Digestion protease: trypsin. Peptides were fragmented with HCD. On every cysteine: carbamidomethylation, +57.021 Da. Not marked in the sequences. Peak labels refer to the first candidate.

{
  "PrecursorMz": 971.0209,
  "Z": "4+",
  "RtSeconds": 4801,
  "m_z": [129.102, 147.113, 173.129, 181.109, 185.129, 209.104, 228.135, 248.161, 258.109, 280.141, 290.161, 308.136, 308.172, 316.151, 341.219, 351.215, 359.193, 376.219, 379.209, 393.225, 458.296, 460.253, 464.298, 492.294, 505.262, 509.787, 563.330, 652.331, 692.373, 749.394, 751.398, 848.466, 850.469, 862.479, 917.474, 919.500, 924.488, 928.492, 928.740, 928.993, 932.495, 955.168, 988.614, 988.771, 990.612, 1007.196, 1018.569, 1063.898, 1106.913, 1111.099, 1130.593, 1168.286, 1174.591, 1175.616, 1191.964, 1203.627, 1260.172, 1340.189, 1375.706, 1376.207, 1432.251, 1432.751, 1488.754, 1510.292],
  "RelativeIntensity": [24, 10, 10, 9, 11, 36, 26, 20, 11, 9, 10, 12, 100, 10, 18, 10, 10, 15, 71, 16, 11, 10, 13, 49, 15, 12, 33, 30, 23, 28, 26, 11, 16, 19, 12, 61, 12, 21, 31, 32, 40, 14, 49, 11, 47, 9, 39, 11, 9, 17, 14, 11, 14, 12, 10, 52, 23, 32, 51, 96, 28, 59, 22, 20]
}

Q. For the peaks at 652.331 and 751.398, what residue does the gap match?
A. A residue mass of 99.068, that of valine (V), matches the observed gap of 99.067.

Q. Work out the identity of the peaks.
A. 147.11 = y1; 248.16 = y2; 376.22 = y3; 505.26 = y4; 652.33 = y5; 751.40 = y6; 850.47 = y7; 932.50 = y16++; 1203.63 = y21++; 1260.17 = y22++; 1340.19 = y23++; 1375.71 = y24++; 917.47 = y24+++; 1432.25 = y25++; 955.17 = y25+++; 1510.29 = y27++; 1007.20 = y27+++; 1063.90 = y29+++; 1106.91 = y30+++; 1130.59 = y31+++; 1168.29 = y32+++; 1191.96 = y33+++; 928.49 = y34++++; 308.17 = b3; 379.21 = b4; 492.29 = b5; 563.33 = b6; 692.37 = b7; 749.39 = b8; 862.48 = b9; 919.50 = b10; 460.25 = b10++; 1018.57 = b11; 509.79 = b11++; 129.10 = y1-H2O; 359.19 = y3-NH3; 290.16 = b3-H2O; 351.22 = a4; 464.30 = a5; 181.11 = int AH-CO; 185.13 = int AL; 209.10 = int AH; 228.14 = int GLG; 258.11 = int EQ; 280.14 = int AHA; 341.22 = int GVIA; 393.23 = int AHAL; 928.74 = y34++++ isotope; 928.99 = y34++++ 2nd isotope; 1376.21 = y24++ isotope; 1432.75 = y25++ isotope

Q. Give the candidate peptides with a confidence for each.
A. VAHALAEGLGVIACIGEKLDEREAGITEKVVFEQTK
Chance of being right: 99%